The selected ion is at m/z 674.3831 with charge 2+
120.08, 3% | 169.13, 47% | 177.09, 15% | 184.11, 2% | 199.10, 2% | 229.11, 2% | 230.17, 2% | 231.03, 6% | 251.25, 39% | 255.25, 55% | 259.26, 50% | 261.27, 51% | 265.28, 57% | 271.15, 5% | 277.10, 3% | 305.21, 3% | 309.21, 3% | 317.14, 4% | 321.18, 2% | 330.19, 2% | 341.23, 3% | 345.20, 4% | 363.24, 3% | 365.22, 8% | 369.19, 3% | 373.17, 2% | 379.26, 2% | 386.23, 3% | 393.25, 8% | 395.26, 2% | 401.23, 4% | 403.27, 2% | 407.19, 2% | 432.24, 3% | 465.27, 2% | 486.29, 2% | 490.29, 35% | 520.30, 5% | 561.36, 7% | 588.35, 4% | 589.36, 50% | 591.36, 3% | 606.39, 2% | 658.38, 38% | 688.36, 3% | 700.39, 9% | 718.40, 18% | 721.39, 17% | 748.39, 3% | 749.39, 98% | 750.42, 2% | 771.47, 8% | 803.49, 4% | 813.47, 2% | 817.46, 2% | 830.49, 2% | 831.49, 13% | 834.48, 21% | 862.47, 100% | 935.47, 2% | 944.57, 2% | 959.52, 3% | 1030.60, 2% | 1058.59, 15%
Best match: (tmtpro)-GQVC(cam)LPVISA (99%)
Modifications: a TMTpro tag on the N-terminus and carbamidomethylation on C4
Calculated monoisotopic mass: 1346.7553 Da
Mass error: -2.7 ppm
Explained intensity: 42%
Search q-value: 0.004
Order not shown by the fragments: G1-Q2, S9-A10
Peak labels: 177.09 (y2); 486.29 (y5); 490.29 (b2); 589.36 (b3); 749.39 (b4); 862.47 (b5); 959.52 (b6); 1058.59 (b7); 561.36 (a3); 721.39 (a4); 834.48 (a5); 1030.60 (a7); 305.21 (cleaved tag)

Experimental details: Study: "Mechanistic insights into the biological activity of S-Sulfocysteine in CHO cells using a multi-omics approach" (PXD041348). Species sampled: Cricetulus griseus. Sample conditions: run type: fraction series; strain: CHO-K1 GS; material: cells; extract: tryptic peptides, high pH reversed-phase fraction; fraction: fraction 3. enzyme=trypsin. Instrument used: timsTOF Pro.